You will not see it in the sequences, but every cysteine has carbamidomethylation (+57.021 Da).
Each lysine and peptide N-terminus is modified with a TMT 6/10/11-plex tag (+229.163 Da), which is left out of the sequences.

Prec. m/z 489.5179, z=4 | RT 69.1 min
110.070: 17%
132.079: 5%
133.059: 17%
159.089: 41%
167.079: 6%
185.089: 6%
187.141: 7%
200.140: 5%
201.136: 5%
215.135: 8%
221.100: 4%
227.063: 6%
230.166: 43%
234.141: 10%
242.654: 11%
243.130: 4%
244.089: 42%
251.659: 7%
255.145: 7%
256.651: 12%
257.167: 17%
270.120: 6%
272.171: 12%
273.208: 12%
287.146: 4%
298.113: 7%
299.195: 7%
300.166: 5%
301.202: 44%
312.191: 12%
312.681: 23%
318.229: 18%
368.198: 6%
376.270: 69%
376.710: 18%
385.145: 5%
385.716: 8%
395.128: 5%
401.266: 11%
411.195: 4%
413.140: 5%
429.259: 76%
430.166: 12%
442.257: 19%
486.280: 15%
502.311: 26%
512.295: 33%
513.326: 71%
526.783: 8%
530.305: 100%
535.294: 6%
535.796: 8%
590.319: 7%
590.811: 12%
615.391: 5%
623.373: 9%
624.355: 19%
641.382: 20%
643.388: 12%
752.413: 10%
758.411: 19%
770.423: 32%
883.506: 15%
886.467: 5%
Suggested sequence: AQTLDQWLEQHK
How sure: 99%
Also possible: none in contention
Monoisotopic mass: 1954.0678 Da
Precursor error: -12.9 ppm
Cleavages seen: 11 of 11
Taxon: Mus musculus
Observed mass: 1954.042 Da
What each peak is: H immonium = 110.070, W immonium = 159.089, int(TL-CO) = 187.141, int(TL) = 215.135, tag ion = 230.166, int(LE) = 243.130, int(DQ) = 244.089, y2 2+ = 257.167, int(WL-CO) = 272.171, a1 = 273.208, int(WL) = 300.166, b1 = 301.202, y3-NH3 2+ = 312.681, y1 = 376.270, y4-H2O 2+ = 376.710, y4 2+ = 385.716, a2 = 401.266, b2 = 429.259, int(DQW) = 430.166, y5 2+ = 442.257, a3 = 502.311, b3-H2O = 512.295, y2 = 513.326, y6-NH3 2+ = 526.783, b3 = 530.305, y6 2+ = 535.294, y7-H2O 2+ = 590.319, y7-NH3 2+ = 590.811, a4 = 615.391, y3-H2O = 623.373, y3-NH3 = 624.355, y3 = 641.382, b4 = 643.388, y4-H2O = 752.413, b5 = 758.411, y4 = 770.423, y5 = 883.506, b6 = 886.467

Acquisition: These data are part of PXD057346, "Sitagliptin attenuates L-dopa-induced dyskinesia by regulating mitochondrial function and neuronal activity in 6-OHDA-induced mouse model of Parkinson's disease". Organism of origin: Mus musculus. Sample conditions: run type: fraction series; material: striatum; mixed conditions: vehicle + L-dopa and sitagliptin + L-dopa; fraction: fraction 05. The digestion used trypsin. Note that the data were acquired on Orbitrap Exploris 240 with HCD fragmentation.